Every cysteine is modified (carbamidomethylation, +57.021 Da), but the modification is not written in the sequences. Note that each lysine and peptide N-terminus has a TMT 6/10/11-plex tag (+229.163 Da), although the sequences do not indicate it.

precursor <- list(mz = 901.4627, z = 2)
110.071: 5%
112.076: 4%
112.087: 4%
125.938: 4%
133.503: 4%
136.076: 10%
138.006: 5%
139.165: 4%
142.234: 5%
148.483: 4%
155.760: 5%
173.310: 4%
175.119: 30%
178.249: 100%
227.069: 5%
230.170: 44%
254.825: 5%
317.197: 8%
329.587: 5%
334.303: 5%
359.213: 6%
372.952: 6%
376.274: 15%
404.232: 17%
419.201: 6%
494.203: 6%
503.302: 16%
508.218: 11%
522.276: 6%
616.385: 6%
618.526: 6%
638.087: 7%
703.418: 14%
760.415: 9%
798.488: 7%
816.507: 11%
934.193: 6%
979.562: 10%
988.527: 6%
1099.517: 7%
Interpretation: SSVISIYVSESMDR
ID confidence: 99%
Calculated monoisotopic mass: 1800.9131 Da
Bonds covered: 9 of 13
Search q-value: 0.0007
Precursor neutral mass: 1800.911 Da
Order taken from the database: V8-E10, S11-D13
Assignments:
- imm R-17, 112.087
- imm Y, 136.076
- y1, 175.119
- whole tag, 230.170
- b1, 317.197
- b2, 404.232
- b3, 503.302
- y4, 508.218
- b4, 616.385
- b5, 703.418
- b6-18, 798.488
- b6, 816.507
- b7, 979.562
- y9, 1099.517

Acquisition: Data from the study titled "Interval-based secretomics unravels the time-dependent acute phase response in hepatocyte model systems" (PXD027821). The biological source of the sample is Homo sapiens. The study measures time-resolved protein secretion of the hepatocyte cell lines HepG2 and HepaRG after acute-phase stimulation with IL1b or IL6, using short serum-free collection windows over several days. It also tests ADAM and matrix metalloprotease inhibitors, such as TAPI-0, for their effect on cell surface shedding. Samples were multiplexed with TMT labels. Secretomes dried, processed by SP3, digested with trypsin/LysC, TMT-labelled, pooled, high-pH reversed-phase fractionated into 8 fractions; nanoLC C18 50 cm, DDA on Q Exactive Plus or Orbitrap Fusion Lumos. The sample: material: secretome (cell culture supernatant). Protease: trypsin.